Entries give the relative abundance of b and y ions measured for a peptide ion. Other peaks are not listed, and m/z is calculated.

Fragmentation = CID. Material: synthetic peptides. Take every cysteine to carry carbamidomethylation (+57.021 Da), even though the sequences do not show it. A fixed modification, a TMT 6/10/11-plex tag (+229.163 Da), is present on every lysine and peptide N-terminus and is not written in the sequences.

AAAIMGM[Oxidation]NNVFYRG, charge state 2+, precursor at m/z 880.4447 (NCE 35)
301.207 | 35% [b1+] / 372.244 | 56% [b2+] / 395.204 | 9% [y3+] / 435.217 | 1% [y7++] / 443.282 | 93% [b3+] / 508.735 | 1% [y8++] / 537.245 | 3% [y9++] / 542.272 | 31% [y4+] /
556.366 | 100% [b4+] / 602.766 | 3% [y10++] / 641.341 | 11% [y5+] / 659.308 | 6% [y11++] / 687.406 | 71% [b5+] / 694.826 | 3% [y12++] / 730.345 | 2% [y13++] / 744.428 | 23% [b6+] /
755.383 | 9% [y6+] / 842.929 | 10% [b13++] / 869.426 | 8% [y7+] / 891.463 | 5% [b7+] / 1005.506 | 5% [b8+] / 1016.462 | 6% [y8+] / 1073.483 | 44% [y9+] / 1119.549 | 11% [b9+] /
1204.524 | 51% [y10+] / 1218.617 | 20% [b10+] / 1317.608 | 23% [y11+] / 1365.686 | 9% [b11+] / 1388.645 | 15% [y12+] / 1459.682 | 14% [y13+] / 1528.749 | 2% [b12+]

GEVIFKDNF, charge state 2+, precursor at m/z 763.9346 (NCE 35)
287.192 | 4% [b1+] / 416.234 | 11% [b2+] / 515.303 | 9% [b3+] / 566.860 | 11% [b6++] / 620.842 | 1% [y8++] / 624.374 | 100% [b7++] / 628.387 | 10% [b4+] / 681.395 | 35% [b8++] /
752.414 | 4% [y4+] / 775.455 | 3% [b5+] / 899.482 | 11% [y5+] / 1012.567 | 9% [y6+] / 1111.635 | 7% [y7+] / 1240.677 | 2% [y8+]

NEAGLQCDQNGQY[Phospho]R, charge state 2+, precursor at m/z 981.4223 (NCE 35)
344.213 | 11% [b1+] / 418.149 | 5% [y2+] / 473.256 | 21% [b2+] / 544.293 | 18% [b3+] / 546.207 | 2% [y3+] / 560.698 | 2% [y8++] / 601.314 | 11% [b4+] / 603.229 | 13% [y4+] /
624.727 | 1% [y9++] / 681.269 | 4% [y10++] / 709.780 | 4% [y11++] / 714.398 | 18% [b5+] / 717.272 | 8% [y5+] / 745.298 | 3% [y12++] / 809.819 | 8% [y13++] / 842.457 | 34% [b6+] /
845.330 | 7% [y6+] / 960.357 | 22% [y7+] / 1002.488 | 4% [b7+] / 1117.515 | 100% [b8+] / 1120.388 | 4% [y8+] / 1245.573 | 9% [b9+] / 1248.446 | 1% [y9+] / 1359.616 | 16% [b10+] /
1361.530 | 5% [y10+] / 1416.637 | 2% [b11+] / 1418.552 | 12% [y11+] / 1489.589 | 15% [y12+] / 1544.696 | 3% [b12+] / 1618.632 | 1% [y13+] / 1787.726 | 6% [b13+]

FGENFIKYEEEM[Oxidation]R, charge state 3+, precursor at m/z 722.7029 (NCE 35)
647.882 | 20% [b7++] / 793.935 | 30% [b9++] / 858.456 | 40% [b10++] / 922.977 | 100% [b11++] / 937.498 | 10% [b6+] / 996.495 | 10% [b12++]

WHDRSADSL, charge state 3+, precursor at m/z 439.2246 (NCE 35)
132.102 | 3% [y1+] / 219.134 | 4% [y2+] / 277.158 | 3% [b2++] / 334.161 | 3% [y3+] / 412.722 | 3% [b4++] / 492.230 | 4% [y5+] / 549.270 | 36% [b7++] / 592.786 | 100% [b8++] /
763.358 | 2% [y7+]

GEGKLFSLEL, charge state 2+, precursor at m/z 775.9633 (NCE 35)
287.192 | 1% [b1+] / 416.234 | 9% [b2+] / 472.302 | 9% [b5++] / 545.837 | 20% [b6++] / 589.353 | 33% [b7++] / 645.895 | 34% [b8++] / 710.416 | 100% [b9++] / 830.514 | 2% [b4+] /
943.598 | 2% [b5+] / 1090.666 | 2% [b6+] / 1135.692 | 7% [y8+] / 1177.698 | 1% [b7+] / 1264.735 | 2% [y9+]

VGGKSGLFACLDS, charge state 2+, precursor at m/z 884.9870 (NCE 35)
329.239 | 3% [b1+] / 386.260 | 1% [b2+] / 472.800 | 2% [b6++] / 529.342 | 10% [b7++] / 602.876 | 14% [b8++] / 638.395 | 14% [b9++] / 712.297 | 1% [y6+] / 718.410 | 24% [b10++] /
720.871 | 1% [y12++] / 774.952 | 13% [b11++] / 800.539 | 4% [b4+] / 825.381 | 1% [y7+] / 832.466 | 100% [b12++] / 944.593 | 2% [b6+] / 1057.677 | 5% [b7+] / 1204.745 | 4% [b8+] /
1275.782 | 4% [b9+] / 1383.714 | 1% [y11+] / 1440.735 | 5% [y12+]

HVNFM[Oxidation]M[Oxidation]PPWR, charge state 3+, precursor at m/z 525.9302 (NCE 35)
175.119 | 4% [y1+] / 278.156 | 17% [y4++] / 290.674 | 35% [b3++] / 351.673 | 8% [y5++] / 361.198 | 4% [y2+] / 364.208 | 42% [b4++] / 367.229 | 17% [b1+] / 425.191 | 13% [y6++] /
437.726 | 92% [b5++] / 458.251 | 13% [y3+] / 466.298 | 17% [b2+] / 498.725 | 54% [y7++] / 511.243 | 58% [b6++] / 555.304 | 100% [y4+] / 580.340 | 31% [b3+] / 605.281 | 6% [y9++] /
701.336 | 6% [b9++] / 702.339 | 40% [y5+] / 727.409 | 12% [b4+] / 849.375 | 12% [y6+] / 874.444 | 4% [b5+] / 996.443 | 8% [y7+] / 1021.480 | 4% [b6+]